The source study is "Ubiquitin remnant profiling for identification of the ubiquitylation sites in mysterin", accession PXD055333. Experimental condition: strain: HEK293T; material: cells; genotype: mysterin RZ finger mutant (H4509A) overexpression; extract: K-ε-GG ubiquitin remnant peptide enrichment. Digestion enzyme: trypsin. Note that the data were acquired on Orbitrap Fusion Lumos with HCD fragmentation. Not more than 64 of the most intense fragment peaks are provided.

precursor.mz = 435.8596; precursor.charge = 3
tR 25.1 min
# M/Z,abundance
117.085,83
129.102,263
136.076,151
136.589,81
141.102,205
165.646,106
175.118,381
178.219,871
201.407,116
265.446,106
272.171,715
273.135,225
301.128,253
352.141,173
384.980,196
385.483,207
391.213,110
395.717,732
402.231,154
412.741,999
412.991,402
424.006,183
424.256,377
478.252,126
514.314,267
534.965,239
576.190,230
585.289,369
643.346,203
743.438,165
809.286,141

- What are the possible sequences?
  1) HYC[+57.0215]DSEK[+114.0429]PR | confident

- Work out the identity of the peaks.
  175.12 → y1
272.17 → y2
136.59 → y2++
514.31 → y3
643.35 → y4
301.13 → b2
576.19 → b4
273.14 → a2
136.08 → imm Y

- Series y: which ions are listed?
  y1, y2, y3 and y4.

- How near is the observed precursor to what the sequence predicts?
  m/z (calc) = 435.8595; error = +0.1 ppm.